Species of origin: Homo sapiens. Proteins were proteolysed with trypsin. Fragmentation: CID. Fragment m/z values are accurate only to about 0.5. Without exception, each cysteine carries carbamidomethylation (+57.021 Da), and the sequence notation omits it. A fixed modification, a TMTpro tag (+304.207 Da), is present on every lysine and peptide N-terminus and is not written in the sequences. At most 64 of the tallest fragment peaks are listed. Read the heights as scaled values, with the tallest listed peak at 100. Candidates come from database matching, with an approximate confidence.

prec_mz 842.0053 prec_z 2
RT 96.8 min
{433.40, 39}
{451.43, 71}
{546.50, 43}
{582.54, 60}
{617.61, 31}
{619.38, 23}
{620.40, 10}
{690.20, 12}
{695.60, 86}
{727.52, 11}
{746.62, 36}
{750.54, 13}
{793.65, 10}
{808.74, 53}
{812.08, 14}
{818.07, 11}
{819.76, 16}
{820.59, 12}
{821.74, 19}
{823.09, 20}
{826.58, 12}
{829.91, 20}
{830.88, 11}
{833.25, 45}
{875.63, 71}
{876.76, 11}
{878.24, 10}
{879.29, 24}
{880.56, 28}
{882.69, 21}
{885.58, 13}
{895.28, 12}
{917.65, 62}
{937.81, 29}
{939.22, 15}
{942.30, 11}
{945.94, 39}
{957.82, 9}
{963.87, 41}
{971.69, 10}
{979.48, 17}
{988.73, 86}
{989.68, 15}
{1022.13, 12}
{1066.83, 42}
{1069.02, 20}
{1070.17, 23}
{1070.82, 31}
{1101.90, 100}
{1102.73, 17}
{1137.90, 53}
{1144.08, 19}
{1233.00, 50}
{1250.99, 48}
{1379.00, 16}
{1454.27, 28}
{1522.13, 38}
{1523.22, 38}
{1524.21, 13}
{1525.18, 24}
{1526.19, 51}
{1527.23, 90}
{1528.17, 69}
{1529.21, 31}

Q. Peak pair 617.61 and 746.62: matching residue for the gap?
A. The gap equals 129.01 and corresponds to glutamate (E), which has a residue mass of 129.04.

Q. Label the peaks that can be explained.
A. 451.43 y1+ +K | 582.54 y2+ +M | 695.60 y3+ +L | 808.74 y4+ +I | 937.81 y5+ +E | 1066.83 y6+ +E | 1137.90 y7+ +A | 1250.99 y8+ +L | 433.40 b1+ +Q | 546.50 b2+ +L | 617.61 b3+ +A | 746.62 b4+ +E | 875.63 b5+ +E | 988.73 b6+ +I | 1101.90 b7+ +L | 1233.00 b8+ +M | 971.69 b6-NH3+ | 833.25 parent-H2O++ | 876.76 b5+ isotope | 989.68 b6+ isotope | 1102.73 b7+ isotope

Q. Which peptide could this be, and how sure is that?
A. QLAEEILMK
P(correct): 0.99
Other possibilities: nothing close

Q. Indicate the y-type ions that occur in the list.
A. y1, y2, y3, y4, y5, y6, y7 and y8.

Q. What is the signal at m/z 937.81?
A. The ion observed at m/z 937.81 is y5+. It represents the last 5 residues (EILMK), charge 1+.